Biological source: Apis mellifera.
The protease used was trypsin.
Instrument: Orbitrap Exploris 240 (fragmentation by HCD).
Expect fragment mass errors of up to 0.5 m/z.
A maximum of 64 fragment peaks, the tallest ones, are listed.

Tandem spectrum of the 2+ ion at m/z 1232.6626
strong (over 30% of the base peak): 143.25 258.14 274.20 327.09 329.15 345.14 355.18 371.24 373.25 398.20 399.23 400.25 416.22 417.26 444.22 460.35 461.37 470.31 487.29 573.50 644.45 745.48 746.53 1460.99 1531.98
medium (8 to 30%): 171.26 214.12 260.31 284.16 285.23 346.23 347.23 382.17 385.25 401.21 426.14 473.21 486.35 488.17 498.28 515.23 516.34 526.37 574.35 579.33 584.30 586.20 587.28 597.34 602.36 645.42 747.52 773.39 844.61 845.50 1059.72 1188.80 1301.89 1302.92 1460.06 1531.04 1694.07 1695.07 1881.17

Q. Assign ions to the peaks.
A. 260.31 is y2; 373.25 is y3; 460.35 is y4; 573.50 is y5; 644.45 is y6; 745.48 is y7; 844.61 is y8; 171.26 is b2; 258.14 is b3; 444.22 is b5; 515.23 is b6; 586.20 is b7; 355.18 is b4-H2O; 426.14 is b5-H2O; 143.25 is a2; 345.14 is a4; 416.22 is a5; 487.29 is a6

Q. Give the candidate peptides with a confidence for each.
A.
1. AVSDAAAGEYASAIETLVTAISLIK - 0.95
2. AVSDAAAGEYASAIETLVTAILSIK - 0.05
The order of two neighbouring residues is in doubt.

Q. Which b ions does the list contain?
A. b2, b3, b5, b6 and b7.